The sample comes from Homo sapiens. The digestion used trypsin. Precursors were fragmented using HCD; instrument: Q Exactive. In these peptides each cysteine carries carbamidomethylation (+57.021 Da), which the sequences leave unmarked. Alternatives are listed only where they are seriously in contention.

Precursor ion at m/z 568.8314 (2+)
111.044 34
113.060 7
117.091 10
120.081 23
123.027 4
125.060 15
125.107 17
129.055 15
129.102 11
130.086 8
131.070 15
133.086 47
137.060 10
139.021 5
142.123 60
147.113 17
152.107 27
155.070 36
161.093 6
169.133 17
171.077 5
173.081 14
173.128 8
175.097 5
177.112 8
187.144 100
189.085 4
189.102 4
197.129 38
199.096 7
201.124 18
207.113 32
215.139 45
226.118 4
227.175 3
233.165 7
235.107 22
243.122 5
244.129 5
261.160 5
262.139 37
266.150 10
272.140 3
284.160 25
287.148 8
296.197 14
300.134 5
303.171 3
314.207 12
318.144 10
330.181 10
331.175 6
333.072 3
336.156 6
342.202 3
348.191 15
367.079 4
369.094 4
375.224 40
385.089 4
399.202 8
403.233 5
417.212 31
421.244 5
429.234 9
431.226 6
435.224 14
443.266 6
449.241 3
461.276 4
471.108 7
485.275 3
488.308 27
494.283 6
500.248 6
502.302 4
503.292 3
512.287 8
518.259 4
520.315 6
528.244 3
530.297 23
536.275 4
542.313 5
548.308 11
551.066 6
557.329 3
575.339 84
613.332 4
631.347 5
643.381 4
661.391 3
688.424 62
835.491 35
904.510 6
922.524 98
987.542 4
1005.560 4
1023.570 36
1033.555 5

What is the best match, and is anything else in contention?
LTSFISLLDK
Est. probability: 0.99

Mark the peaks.
120.081 [immonium F], 129.102 [y1-H2O], 130.086 [y1-NH3], 147.113 [y1], 161.093 [internal TS-CO], 171.077 [internal TS-H2O], 173.128 [internal IS-CO], 187.144 [a2], 189.085 [internal TS], 197.129 [b2-H2O], 201.124 [internal IS], 207.113 [internal SF-CO], 215.139 [b2], 227.175 [internal LL], 233.165 [internal FI-CO], 235.107 [internal SF], 244.129 [y2-H2O], 261.160 [internal FI], 262.139 [y2], 284.160 [b3-H2O], 296.197 [internal ISL-H2O], 314.207 [internal ISL], 318.144 [internal TSF-H2O], 330.181 [internal SFI-H2O], 336.156 [internal TSF], 342.202 [internal LLD], 348.191 [internal SFI], 375.224 [y3], 421.244 [a4], 429.234 [internal SLLD], 431.226 [b4-H2O], 435.224 [internal SFIS], 449.241 [b4], 461.276 [internal FISL], 488.308 [y4], 512.287 [y9²⁺], 557.329 [y5-H2O], 575.339 [y5], 631.347 [b6-H2O], 688.424 [y6], 835.491 [y7], 904.510 [y8-H2O], 922.524 [y8], 1005.560 [y9-H2O], 1023.570 [y9]

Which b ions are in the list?
b2 and b4.

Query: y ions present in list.
y1, y2, y3, y4, y5, y6, y7, y8 and y9.

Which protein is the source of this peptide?
Stabilin-2 (STAB2, Q8WWQ8), residues 384 to 393.